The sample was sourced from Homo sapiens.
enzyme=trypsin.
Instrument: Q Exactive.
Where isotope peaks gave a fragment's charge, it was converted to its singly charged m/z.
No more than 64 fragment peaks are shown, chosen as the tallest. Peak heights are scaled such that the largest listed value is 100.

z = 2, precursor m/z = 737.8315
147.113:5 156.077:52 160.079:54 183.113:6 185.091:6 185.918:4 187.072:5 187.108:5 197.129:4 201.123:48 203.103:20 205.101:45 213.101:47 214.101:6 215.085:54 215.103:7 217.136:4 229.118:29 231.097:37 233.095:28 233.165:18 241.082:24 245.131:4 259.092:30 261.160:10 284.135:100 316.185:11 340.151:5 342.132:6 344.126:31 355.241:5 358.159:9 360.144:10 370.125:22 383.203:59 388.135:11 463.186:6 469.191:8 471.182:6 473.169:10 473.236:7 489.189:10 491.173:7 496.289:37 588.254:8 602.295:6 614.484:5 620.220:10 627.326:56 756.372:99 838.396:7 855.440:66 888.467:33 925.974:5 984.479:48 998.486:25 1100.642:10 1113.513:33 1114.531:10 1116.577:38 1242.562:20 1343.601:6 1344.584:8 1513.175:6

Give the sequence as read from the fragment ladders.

In neutral form, the 2+ precursor at m/z 737.8315 has a mass of 1473.648 Da.

Reading from the C-terminal end, the y series starts at water plus a proton (19.018):
y1 156.077: +137.059 = H
y2 213.101: +57.024 = G
y3 284.135: +71.034 = A
y4 383.203: +99.068 = V
y5 496.289: +113.086 = L/I
y6 627.326: +131.037 = M
y7 756.372: +129.046 = E
y8 855.440: +99.068 = V
y9 984.479: +129.039 = E
y10 1113.513: +129.034 = E
y11 1242.562: +129.049 = E
y12 1343.601: +101.039 = T
Spacing between the final y ion and MH+: 131.05 = M

In the b series, reading runs from the N-terminus and begins at a proton (1.007):
b2 233.095: +232.088 = a gap that may be M + T (this step gives no order)
b4 491.173: +258.078 = a gap consistent with E + E
b5 620.220: +129.047 = E

The peptide comes out as MTEEEVEMLVAGH, calculated mass 1473.648 Da. The mass differences alone cannot distinguish L from I.

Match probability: 99%
What each peak is:
mz,ion
284.135,y3
756.372,y7
855.440,y8
383.203,y4
627.326,y6
215.085,b2-H2O
156.077,y1
984.479,y9
201.123,int. EV-CO
213.101,y2
205.101,a2
231.097,int. TE
496.289,y5
1113.513,y10
344.126,b3-H2O
259.092,int. EE
229.118,int. EV
233.095,b2
241.082,int. EE-H2O
370.125,int. EEE-H2O
203.103,int. TE-CO
1242.562,y11
388.135,int. EEE
620.220,b5
473.169,b4-H2O
358.159,int. EEV
491.173,b4
1343.601,y12
463.186,a4
340.151,int. EEV-H2O
217.136,int. ML-CO
245.131,int. ML